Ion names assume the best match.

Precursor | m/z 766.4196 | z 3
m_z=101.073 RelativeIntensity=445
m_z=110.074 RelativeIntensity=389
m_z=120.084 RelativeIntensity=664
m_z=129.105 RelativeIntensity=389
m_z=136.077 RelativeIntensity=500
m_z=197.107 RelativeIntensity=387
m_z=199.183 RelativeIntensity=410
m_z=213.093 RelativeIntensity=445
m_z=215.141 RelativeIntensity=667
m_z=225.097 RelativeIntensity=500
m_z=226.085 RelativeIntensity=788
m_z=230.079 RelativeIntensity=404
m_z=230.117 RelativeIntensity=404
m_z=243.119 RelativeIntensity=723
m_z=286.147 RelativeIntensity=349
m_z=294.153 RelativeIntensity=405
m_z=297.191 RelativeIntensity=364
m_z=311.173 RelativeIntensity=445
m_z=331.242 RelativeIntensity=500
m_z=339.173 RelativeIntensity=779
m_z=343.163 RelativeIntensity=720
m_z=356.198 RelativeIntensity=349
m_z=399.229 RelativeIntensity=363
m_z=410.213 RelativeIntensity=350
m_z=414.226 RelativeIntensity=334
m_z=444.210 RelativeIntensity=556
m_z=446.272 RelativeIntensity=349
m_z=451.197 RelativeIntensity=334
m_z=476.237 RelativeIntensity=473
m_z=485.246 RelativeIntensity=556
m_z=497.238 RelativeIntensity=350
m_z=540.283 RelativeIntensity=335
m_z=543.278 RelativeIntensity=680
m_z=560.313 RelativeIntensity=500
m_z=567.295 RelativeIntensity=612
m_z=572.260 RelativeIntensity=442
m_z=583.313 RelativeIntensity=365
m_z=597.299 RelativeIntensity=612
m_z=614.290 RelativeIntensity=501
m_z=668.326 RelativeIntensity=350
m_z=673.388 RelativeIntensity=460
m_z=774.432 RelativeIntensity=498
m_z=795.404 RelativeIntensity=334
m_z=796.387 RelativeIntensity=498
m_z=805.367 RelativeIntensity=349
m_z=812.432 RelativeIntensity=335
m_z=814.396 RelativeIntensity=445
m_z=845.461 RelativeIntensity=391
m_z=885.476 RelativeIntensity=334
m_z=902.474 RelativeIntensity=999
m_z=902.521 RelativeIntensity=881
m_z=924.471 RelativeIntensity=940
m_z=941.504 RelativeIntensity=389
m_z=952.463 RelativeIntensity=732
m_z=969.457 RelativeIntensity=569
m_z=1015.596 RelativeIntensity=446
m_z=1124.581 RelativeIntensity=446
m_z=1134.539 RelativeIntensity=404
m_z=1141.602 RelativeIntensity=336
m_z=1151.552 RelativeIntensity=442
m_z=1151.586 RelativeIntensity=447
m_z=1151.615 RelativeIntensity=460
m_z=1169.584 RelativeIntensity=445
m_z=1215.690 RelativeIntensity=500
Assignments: y5 (560.313), y6 (673.388), y7 (774.432), y8 (845.461), y10 (1015.596), y12 (1215.690), b3 (356.198), b8 (969.457), b8²⁺ (485.246), b10 (1169.584), y5-NH3 (543.278), y9-NH3 (885.476), b2-H2O (225.097), b2-NH3 (226.085), b3-NH3 (339.173), b8-NH3 (952.463), b8-H2O²⁺ (476.237), b10-H2O (1151.586), int LND (343.163), int TLND (444.210)
Peptide candidates:
#1 QNIAQREEISILGATLNDLAK (prob. 0.90)
Chemical formula: C98H169N29O34; Monoisotopic mass: 2296.2387 Da; Mass error: -0.7 ppm; Intensity explained: 34%; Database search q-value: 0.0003

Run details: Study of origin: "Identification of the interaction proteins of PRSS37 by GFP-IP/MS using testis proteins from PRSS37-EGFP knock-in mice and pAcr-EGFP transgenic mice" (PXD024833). The sample material stems from Mus musculus. Conditions of this sample: material: testis; genotype: pAcr-EGFP transgenic; extract: anti-GFP immunoprecipitation. Enzyme used for proteolysis: trypsin. Which instrument? TripleTOF 5600.